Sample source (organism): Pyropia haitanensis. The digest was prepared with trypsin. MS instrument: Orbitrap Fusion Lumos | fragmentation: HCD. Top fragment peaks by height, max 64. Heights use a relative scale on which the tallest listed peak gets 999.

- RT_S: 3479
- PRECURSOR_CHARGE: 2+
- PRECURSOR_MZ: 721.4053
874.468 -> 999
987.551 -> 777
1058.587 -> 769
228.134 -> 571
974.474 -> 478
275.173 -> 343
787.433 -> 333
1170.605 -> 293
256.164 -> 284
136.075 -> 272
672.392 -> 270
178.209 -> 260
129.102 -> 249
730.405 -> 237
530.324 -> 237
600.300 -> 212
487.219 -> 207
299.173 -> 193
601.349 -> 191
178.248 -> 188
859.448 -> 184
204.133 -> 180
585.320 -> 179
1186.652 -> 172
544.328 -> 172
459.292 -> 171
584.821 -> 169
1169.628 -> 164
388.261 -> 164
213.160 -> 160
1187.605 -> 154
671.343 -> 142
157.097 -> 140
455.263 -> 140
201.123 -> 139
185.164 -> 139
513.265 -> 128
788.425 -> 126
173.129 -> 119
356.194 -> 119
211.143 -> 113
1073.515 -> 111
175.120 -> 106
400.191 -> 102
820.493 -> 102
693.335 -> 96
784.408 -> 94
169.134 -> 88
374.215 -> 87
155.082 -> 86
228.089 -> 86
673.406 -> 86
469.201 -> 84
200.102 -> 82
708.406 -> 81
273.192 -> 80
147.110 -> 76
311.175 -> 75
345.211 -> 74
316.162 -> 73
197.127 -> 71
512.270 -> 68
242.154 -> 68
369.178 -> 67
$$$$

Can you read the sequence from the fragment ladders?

The precursor's neutral mass is 1440.796 Da, given m/z 721.4053 and charge 2+.

Beginning at water plus a proton (19.018), read the y ions from the C-terminus:
y1 147.110: +128.092 = K
y2 204.133: +57.023 = G
y3 275.173: +71.040 = A
y4 388.261: +113.088 = L/I
y5 459.292: +71.031 = A
y6 530.324: +71.032 = A
y8 672.392: +142.068 = tentatively A + A
y9 787.433: +115.041 = D
y10 874.468: +87.035 = S
y11 987.551: +113.083 = L/I
y12 1058.587: +71.036 = A
y13 1186.652: +128.065 = Q
Last y ion to whole peptide (MH+): 255.15 = a gap (could be R + V, in either order)

b series | from N-terminus | start H+ (1.007):
b 157.097: +156.090 = a gap (could be R, or G + V, in either order)
b 256.164: +99.067 = V
b 455.263: +199.099 = a gap (could be A + Q, in either order)

So far the sequence reads <gap 156.090>VQALSD<gap 142.068>AALAGK, with masses in place of the unread parts. L is written for L/I.

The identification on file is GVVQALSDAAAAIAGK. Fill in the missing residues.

The gap of 156.090 is GV, calculated 156.090.
The gap of 142.068 is AA, calculated 142.074.
Whole peptide: calculated 1440.794 Da, measured 1440.796.

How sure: very strong, 99%
Peak assignments: 129.10 a2, 147.11 y1, 157.10 b2, 173.13 LS-CO internal, 200.10 QA internal, 201.12 LS internal, 204.13 y2, 228.13 VQ internal, 256.16 b3, 275.17 y3, 299.17 VQA internal, 388.26 y4, 455.26 b5, 459.29 y5, 530.32 y6, 584.82 y13-H2O 2+, 585.32 y13-NH3 2+, 672.39 y8, 787.43 y9, 874.47 y10, 987.55 y11, 1058.59 y12, 1169.63 y13-NH3, 1186.65 y13